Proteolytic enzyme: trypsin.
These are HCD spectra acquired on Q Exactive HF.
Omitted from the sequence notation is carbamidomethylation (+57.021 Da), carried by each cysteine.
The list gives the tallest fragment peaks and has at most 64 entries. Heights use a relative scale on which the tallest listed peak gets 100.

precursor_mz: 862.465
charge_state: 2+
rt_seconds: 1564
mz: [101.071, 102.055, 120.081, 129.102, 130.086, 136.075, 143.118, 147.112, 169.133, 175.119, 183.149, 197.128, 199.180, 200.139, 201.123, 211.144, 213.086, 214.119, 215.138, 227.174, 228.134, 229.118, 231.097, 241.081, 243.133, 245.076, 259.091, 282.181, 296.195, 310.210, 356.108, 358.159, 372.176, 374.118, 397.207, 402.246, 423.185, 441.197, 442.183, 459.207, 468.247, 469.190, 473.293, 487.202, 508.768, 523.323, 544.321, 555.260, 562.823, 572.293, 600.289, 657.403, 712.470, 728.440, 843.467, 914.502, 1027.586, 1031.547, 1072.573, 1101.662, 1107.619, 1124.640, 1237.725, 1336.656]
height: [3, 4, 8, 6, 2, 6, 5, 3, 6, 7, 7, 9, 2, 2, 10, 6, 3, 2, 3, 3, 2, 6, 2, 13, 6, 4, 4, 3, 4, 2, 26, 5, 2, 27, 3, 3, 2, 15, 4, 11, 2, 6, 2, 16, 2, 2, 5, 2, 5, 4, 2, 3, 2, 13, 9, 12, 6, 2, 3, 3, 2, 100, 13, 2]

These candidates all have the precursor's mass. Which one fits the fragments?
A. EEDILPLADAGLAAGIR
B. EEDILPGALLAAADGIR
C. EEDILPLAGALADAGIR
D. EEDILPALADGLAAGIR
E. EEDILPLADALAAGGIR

E. The b and y ions that match come to 13 for A, 9 for B, 11 for C, 11 for D and 15 for E.

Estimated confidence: confident
Peak assignments: y1 175.12, y4 402.25, y6 544.32, y7 657.40, y8 728.44, y9 843.47, y10 914.50, y11 1027.59, y12 1124.64, y12²⁺ 562.82, y13 1237.73, b2 259.09, b3 374.12, b4 487.20, b5 600.29, y12-NH3 1107.62, b2-H2O 241.08, b3-H2O 356.11, b4-H2O 469.19, a1 102.06, a2 231.10, a4 459.21, a5 572.29, internal-LP-CO 183.15, internal-IL-CO 199.18, internal-DI-CO 201.12, internal-LP 211.14, internal-IL 227.17, internal-GGI 228.13, internal-DI 229.12, internal-ED 245.08, internal-PLA 282.18, internal-EDI 358.16, internal-PLAD 397.21, internal-PLADA 468.25